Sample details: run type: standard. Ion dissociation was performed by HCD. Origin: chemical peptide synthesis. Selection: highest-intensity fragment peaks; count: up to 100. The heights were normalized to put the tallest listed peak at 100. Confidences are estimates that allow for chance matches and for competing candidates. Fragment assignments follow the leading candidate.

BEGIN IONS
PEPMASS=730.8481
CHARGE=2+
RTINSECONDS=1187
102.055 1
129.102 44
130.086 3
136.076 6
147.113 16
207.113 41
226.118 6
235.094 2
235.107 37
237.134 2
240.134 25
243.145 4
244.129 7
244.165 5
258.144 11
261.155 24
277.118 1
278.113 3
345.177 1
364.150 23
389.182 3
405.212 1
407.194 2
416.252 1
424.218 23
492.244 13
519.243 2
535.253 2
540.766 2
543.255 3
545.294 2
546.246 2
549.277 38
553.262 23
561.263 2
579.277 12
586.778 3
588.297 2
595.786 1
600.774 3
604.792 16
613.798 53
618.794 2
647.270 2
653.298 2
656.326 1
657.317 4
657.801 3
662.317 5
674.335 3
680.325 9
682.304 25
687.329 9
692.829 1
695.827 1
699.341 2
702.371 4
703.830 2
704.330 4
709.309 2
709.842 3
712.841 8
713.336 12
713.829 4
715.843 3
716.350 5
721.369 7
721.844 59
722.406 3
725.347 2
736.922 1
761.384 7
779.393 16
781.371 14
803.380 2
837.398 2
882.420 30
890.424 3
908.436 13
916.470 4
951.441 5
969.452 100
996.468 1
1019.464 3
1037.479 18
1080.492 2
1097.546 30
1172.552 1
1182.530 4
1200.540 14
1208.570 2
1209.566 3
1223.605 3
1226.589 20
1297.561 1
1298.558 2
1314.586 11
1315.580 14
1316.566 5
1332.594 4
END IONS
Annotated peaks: y1 +K 147.113, y2 +N 261.155, y3 +Y 424.218, y4 +E 553.262, y5 +E 682.304, y6 +V 781.371, y7 +T 882.420, y8 +S 969.452, y9 +K 1097.546, y9++ 549.277, y10 +E 1226.589, y10++ 613.798, y11++ +F 687.329, b2 +SF 235.107, b3 +E 364.150, b4 +K 492.244, b5 +S 579.277, b6 +T 680.325, b7 +V 779.393, b8 +E 908.436, b9 +E 1037.479, b9++ 519.243, b10 +Y 1200.540, b10++ 600.774, b11 +N 1314.586, b11++ 657.801, y1-H2O 129.102, y1-NH3 130.086, y2-H2O 243.145, y2-NH3 244.129, y3-NH3 407.194, y4-H2O 535.253, y8-H2O 951.441, y9-NH3++ 540.766, y10-H2O 1208.570, y10-NH3 1209.566, y10-H2O++ 604.792, b5-H2O 561.263, b6-H2O 662.317, b7-H2O 761.384, b8-H2O 890.424, b9-H2O 1019.464, b10-H2O 1182.530, b11-NH3 1297.561, a2 207.113, a10 1172.552, precursor-H2O++ 721.844, internal-EK-H2O 240.134, internal-EK 258.144, internal-FE 277.118, internal-YN 278.113, internal-EKS 345.177, internal-FEK 405.212, internal-KSTV 416.252, imm E 102.055, imm Y 136.076, b11-NH3 M+1 1298.558, b11 M+1 1315.580
Match: SFEKSTVEEYNK
ID confidence: almost certain, 99%
Competing matches: none
Elemental formula: C64H97N15O24; Calculated mass: 1459.6831 Da; Share of listed intensity explained: 87%; Cleavages seen: 11 of 11